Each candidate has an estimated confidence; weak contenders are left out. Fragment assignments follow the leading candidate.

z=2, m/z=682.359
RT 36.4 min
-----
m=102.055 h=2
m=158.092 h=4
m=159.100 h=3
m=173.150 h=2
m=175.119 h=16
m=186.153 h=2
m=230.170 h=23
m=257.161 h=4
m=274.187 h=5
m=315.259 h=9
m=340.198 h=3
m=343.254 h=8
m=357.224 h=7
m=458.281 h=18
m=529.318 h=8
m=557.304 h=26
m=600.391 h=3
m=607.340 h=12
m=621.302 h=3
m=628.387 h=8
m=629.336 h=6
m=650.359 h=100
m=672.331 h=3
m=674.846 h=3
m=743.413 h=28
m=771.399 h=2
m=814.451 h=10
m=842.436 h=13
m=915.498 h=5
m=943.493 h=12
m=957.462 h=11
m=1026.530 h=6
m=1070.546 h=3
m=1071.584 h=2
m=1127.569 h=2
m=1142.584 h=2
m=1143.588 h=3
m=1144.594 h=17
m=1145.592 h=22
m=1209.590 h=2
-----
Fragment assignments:
imm E: 102.055
y1-NH3+: 158.092
y1+: 175.119
whole tag: 230.170
y2-NH3+: 257.161
y2+: 274.187
a1+: 315.259
b1+: 343.254
y3-CH4SO+: 357.224
b2+: 458.281
b3+: 529.318
y5-CH4SO+: 557.304
a4+: 600.391
y5+: 621.302
b4+: 628.387
p-CH4SO++: 650.359
y6-CH4SO+: 672.331
b5+: 743.413
y7-CH4SO+: 771.399
b6+: 814.451
y8-CH4SO+: 842.436
a7+: 915.498
b7+: 943.493
y9-CH4SO+: 957.462
b8-CH4SO+: 1026.530
Assignment: [TMT6plex]-IDAVDAEM[Oxidation]VR (prob. 99%)
Mods: a TMT 6/10/11-plex tag on the N-terminus and oxidation on M8
Formula: C54[13C]4H99N14[15N]O20S
Share of listed intensity explained: 80%
Source protein: Mitochondrial-processing peptidase subunit beta (Pmpcb, Q03346)
Residues: 442-451
Species: Rattus norvegicus
Observed mass: 1362.703 Da
Order not fixed by the main ion series: none

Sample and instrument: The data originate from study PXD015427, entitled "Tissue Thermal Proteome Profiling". Sample source (organism): Rattus norvegicus. Peptides were produced with trypsin as the protease. Instrument: Q Exactive (fragmentation by HCD).